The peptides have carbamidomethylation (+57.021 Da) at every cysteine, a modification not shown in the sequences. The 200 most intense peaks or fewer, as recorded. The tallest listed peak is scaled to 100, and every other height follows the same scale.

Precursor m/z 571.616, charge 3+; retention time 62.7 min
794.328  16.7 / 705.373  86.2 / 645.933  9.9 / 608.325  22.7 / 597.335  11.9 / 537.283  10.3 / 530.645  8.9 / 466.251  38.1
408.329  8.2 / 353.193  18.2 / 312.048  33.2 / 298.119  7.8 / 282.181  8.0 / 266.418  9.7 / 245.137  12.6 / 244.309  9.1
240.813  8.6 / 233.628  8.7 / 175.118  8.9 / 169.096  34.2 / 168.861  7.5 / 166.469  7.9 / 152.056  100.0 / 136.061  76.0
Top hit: S[+79.9663]MPAFPALLPAAPGHR
ID confidence: 90%
Modifications: phosphorylation on S1
Theoretical neutral mass: 1711.8269 Da
Matched intensity: 39%
Bond coverage: 5 of 15
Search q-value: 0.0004
Measured neutral mass: 1711.826 Da
Termini: one end was not made by the enzyme
Order taken from the database: S1-L9, P13-H15
Assignments: 175.118 is y1+; 466.251 is y4+; 233.628 is y4++; 537.283 is y5+; 608.325 is y6+; 705.373 is y7+; 353.193 is y7++; 298.119 is b3-H3PO4+; 282.181 is int(PAL); 597.335 is int(PAFPAL)

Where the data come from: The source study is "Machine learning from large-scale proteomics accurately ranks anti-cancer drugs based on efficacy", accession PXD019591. The material is from Homo sapiens. The sample: material: cancer cell line. Proteins were subjected to digestion with trypsin. Mass spectrometer used: Q Exactive Plus.